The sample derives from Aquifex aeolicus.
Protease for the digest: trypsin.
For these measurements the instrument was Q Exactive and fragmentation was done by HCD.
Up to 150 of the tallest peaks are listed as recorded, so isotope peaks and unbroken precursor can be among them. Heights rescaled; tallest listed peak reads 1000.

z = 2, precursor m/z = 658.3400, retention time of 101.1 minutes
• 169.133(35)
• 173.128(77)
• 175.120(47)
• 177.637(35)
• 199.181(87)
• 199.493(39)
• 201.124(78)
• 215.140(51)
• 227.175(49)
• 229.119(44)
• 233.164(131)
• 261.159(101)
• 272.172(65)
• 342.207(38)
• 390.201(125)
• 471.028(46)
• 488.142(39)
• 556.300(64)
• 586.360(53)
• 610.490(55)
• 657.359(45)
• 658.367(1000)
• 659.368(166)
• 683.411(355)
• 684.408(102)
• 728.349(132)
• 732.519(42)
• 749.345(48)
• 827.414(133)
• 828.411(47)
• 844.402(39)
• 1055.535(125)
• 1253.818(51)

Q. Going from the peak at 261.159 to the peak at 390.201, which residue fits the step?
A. The separation is 129.042, consistent with glutamate (E) at residue mass 129.043.

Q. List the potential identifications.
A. FLEVVGDFHPR
Match confidence: 0.90

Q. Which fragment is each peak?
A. y1 = 175.120 | internal EV-CO = 201.124 | internal EV = 229.119 | a2 = 233.164 | b2 = 261.159 | y2 = 272.172 | b3 = 390.201 | y4 = 556.300 | y6 = 728.349 | y7 = 827.414 | y7 iso1 = 828.411 | y9 = 1055.535

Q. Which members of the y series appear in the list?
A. y1, y2, y4, y6, y7 and y9.